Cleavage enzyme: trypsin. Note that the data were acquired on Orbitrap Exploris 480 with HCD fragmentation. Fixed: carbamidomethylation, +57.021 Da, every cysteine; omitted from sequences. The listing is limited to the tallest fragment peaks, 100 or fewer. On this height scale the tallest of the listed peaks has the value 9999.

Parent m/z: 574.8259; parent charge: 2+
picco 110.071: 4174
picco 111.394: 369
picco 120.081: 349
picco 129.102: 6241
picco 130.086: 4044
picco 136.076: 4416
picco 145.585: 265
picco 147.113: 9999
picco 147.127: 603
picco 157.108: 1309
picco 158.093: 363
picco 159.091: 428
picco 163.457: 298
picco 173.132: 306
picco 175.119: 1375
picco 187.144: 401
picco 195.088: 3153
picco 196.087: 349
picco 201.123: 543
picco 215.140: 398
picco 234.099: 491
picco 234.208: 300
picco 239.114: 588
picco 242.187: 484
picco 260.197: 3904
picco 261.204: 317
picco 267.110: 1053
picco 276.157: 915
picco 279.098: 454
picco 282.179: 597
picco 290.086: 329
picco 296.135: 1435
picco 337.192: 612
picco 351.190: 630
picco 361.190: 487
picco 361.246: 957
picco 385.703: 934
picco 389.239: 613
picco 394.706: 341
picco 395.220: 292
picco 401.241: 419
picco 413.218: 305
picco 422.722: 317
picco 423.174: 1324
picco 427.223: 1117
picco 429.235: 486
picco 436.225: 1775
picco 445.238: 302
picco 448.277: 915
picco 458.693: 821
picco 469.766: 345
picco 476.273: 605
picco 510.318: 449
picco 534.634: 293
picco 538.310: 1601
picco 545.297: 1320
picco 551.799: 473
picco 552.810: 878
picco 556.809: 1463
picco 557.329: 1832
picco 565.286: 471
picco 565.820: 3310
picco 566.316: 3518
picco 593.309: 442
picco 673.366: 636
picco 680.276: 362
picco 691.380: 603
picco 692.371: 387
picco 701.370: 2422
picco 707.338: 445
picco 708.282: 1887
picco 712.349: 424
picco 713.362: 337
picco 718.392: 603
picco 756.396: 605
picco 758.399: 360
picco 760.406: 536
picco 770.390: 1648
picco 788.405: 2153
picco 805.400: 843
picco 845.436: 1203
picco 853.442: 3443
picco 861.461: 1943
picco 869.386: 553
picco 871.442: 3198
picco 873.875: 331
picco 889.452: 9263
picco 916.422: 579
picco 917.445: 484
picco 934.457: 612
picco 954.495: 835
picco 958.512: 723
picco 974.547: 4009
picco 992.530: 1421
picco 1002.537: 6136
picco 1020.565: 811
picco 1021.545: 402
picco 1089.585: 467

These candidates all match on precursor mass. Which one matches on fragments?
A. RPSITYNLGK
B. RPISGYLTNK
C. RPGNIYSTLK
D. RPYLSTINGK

RPGNIYSTLK, choice C. Match counts for b and y ions: 4 for A, 3 for B, 11 for C and 4 for D.

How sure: 0.99
Explained peaks:
| m/z | ion |
|---|---|
| 129.102 | y1-H2O |
| 130.086 | y1-NH3 |
| 136.076 | immonium Y |
| 147.113 | y1 |
| 187.144 | int TL-CO |
| 215.140 | int TL |
| 242.187 | y2-H2O |
| 260.197 | y2 |
| 351.190 | b6++ |
| 361.246 | y3 |
| 385.703 | b7-H2O++ |
| 394.706 | b7++ |
| 436.225 | b8-H2O++ |
| 448.277 | y4 |
| 510.318 | a5 |
| 538.310 | b5 |
| 565.820 | precursor-H2O++ |
| 566.316 | precursor-NH3++ |
| 701.370 | b6 |
| 760.406 | a7 |
| 770.390 | b7-H2O |
| 788.405 | b7 |
| 861.461 | a8 |
| 871.442 | b8-H2O |
| 889.452 | b8 |
| 974.547 | a9 |
| 1002.537 | b9 |